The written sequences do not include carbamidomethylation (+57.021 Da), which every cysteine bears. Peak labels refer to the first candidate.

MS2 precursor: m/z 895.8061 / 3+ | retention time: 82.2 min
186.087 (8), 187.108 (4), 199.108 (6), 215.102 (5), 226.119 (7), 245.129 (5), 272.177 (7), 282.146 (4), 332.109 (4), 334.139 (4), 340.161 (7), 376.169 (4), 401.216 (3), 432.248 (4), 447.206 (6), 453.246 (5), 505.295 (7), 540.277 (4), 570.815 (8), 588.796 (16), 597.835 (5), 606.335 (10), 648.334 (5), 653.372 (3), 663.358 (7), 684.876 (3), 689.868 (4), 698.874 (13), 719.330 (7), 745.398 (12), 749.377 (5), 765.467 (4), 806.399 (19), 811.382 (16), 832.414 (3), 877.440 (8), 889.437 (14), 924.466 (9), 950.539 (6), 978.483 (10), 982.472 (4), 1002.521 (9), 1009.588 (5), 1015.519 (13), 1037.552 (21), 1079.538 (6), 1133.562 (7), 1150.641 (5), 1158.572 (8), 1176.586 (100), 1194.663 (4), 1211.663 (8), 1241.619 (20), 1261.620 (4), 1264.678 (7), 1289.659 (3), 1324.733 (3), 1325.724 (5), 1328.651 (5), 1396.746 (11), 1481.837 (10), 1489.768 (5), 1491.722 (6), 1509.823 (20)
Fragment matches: b2 = 186.087, internal-PT = 199.108, internal-QP = 226.119, internal-PF = 245.129, internal-PFM = 376.169, internal-PFMA = 447.206, y11²⁺ = 540.277, y12²⁺ = 588.796, b11²⁺ = 597.835, y6 = 648.334, b6 = 653.372, b12²⁺ = 663.358, b13-H2O²⁺ = 689.868, b13²⁺ = 698.874, y7 = 749.377, y8 = 806.399, y9 = 877.440, b9 = 950.539, y10 = 978.483, y11 = 1079.538, y12-H2O = 1158.572, y12 = 1176.586, b11 = 1194.663, y13 = 1289.659, b13 = 1396.746, a14 = 1481.837, b14 = 1509.823
Possible identities:
1. GQPLTRPSLPFMAIPTTAGTGSEVTR [0.99]
Mods: none
Molecular formula: C117H193N33O37S
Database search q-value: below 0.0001
Source protein: Alcohol dehydrogenase, iron-containing (MXAN_2881, Q1D8D1)
Location: 129-154
Protein's organism: Myxococcus xanthus
Residues whose order the peaks leave open: G1-Q2, P3-R6, P7-L9, P10-F11, G21-R26

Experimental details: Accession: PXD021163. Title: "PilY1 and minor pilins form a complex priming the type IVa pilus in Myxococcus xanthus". Derived from Myxococcus xanthus DK 1622. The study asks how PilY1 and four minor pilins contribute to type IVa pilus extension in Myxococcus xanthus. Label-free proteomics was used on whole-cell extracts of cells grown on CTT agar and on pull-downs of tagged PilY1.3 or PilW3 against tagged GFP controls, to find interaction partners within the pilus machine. Conditions of this sample: strain: DK1622 derivative. Digestion protease: trypsin. The spectra were recorded on Q Exactive.